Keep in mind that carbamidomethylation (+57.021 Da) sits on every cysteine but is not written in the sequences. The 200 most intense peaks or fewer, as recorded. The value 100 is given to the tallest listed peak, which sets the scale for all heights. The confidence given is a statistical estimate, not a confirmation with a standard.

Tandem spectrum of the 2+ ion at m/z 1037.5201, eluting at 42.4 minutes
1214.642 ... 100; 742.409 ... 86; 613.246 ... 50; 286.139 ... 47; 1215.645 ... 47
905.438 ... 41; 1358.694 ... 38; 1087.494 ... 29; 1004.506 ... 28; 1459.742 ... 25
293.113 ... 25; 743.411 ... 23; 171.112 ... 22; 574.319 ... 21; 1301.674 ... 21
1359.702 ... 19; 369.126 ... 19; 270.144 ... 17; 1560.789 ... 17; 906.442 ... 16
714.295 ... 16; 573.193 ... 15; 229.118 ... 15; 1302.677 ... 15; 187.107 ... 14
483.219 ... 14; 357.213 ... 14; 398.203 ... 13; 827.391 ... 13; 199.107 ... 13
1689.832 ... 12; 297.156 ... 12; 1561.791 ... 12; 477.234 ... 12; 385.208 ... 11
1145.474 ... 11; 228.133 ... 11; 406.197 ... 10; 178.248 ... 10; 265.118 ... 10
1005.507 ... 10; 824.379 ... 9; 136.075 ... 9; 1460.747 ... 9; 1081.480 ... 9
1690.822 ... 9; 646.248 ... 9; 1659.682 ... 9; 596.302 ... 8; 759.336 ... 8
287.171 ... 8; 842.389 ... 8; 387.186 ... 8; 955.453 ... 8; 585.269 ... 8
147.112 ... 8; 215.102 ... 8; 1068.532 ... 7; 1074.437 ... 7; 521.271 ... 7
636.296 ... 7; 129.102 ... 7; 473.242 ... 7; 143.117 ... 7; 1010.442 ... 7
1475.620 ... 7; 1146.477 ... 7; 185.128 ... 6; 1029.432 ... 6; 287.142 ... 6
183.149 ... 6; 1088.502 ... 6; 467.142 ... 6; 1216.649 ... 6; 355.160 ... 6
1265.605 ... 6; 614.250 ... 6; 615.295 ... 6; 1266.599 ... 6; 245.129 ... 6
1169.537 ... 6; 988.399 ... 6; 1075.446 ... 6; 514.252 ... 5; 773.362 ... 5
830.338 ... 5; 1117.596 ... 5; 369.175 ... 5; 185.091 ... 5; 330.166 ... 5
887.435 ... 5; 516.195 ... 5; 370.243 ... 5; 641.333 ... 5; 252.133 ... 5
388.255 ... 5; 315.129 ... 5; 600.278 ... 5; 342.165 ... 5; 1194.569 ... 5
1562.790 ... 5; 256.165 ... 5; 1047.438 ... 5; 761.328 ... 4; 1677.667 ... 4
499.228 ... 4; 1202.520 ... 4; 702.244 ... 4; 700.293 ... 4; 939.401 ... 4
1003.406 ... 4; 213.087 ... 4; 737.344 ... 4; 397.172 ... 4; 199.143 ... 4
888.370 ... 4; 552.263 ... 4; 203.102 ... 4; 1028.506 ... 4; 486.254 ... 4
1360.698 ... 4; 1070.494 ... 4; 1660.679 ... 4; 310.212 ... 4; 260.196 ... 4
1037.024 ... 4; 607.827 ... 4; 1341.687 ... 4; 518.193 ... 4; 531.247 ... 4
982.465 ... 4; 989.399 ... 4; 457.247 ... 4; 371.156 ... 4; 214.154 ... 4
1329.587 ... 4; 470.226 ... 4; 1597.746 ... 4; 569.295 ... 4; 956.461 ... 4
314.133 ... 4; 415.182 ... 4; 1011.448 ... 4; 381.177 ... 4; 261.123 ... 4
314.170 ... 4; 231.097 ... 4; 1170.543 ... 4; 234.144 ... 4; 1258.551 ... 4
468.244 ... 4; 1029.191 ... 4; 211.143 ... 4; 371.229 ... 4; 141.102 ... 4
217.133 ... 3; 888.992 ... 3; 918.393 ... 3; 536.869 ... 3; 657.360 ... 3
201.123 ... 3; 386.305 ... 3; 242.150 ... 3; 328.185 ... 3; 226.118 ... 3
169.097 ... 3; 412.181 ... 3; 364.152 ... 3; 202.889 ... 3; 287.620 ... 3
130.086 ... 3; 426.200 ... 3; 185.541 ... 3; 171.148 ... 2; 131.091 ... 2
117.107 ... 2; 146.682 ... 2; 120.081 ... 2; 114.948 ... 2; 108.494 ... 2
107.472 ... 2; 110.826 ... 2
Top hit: GLDVETTGSPIVM[Dioxidation]PAGEQIK (90%)
Calculated monoisotopic mass: 2073.0300 Da; Backbone bonds with an ion: 16 of 19; From protein: ATP synthase subunit beta (atpD, A0A0H5B424); Precursor neutral mass: 2073.026 Da
Peaks accounted for: 1214.642: y11; 742.409: y7; 286.139: b3; 1215.645: y11+i; 905.438: y8; 1358.694: y13; 1004.506: y9; 1459.742: y14; 743.411: y7+i; 171.112: b2; 574.319: y5; 1301.674: y12; 1359.702: y13+i; 1560.789: y15; 906.442: y8+i; 229.118: internal LD; 1302.677: y12+i; 187.107: internal DV-CO; 483.219: internal PAGEQ; 357.213: a4; 1689.832: y16; 1561.791: y15+i; 385.208: b4; 1005.507: y9+i; 1460.747: y14+i; 1690.822: y16+i; 596.302: internal PAGEQI; 842.389: b9-H2O; 147.112: y1; 215.102: internal DV; 129.102: y1-H2O; 473.242: internal PIVM[Dioxidation]; 143.117: a2; 287.142: b3+i; 183.149: internal PI-CO; 1216.649: y11+2i; 355.160: internal PAGE; 615.295: b6; 514.252: b5; 773.362: b8; 1117.596: y10; 185.091: internal SP; 330.166: internal VET; 887.435: y8-H2O; 370.243: y3-H2O; 641.333: internal PIVM[Dioxidation]PA; 388.255: y3; 315.129: internal GEQ; 1562.790: y15+2i; 213.087: internal ET-H2O; 203.102: internal TT; 1028.506: precursor-H2O^2; 486.254: a5; 1360.698: y13+2i; 310.212: internal PIV; 260.196: y2; 607.827: y11^2; 214.154: internal QI-CO; 231.097: internal ET; 211.143: internal PI; 371.229: y3-NH3; 141.102: internal PA-CO; 201.123: internal LD-CO; 242.150: internal QI; 328.185: internal LDV; 226.118: internal PAG; 169.097: internal PA; 130.086: y1-NH3

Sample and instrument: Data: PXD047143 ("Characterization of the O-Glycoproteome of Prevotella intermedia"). The sample was obtained from Prevotella intermedia ATCC 25611 = DSM 20706. Digestion was done with trypsin. Instrument | Orbitrap Fusion Lumos.